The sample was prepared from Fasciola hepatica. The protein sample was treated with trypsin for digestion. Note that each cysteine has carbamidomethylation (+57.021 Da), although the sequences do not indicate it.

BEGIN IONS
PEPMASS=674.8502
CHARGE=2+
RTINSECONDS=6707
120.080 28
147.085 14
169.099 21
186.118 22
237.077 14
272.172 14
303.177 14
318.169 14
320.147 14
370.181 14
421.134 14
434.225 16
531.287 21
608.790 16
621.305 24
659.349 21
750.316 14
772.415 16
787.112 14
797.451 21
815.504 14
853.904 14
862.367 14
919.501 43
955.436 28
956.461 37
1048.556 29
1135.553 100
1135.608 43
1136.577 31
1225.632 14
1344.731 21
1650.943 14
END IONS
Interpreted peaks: y3 +AGR 303.177 | y5 +EV 531.287 | y6 +Q 659.349 | y8 +FL 919.501 | y9 +E 1048.556 | y10 +S 1135.553 | immonium F 120.080
Call: NVSEFLQEVAGR, high
PTMs: none
Precursor error: +5.6 ppm
Intensity explained: 34%
Backbone bonds with an ion: 6 of 11
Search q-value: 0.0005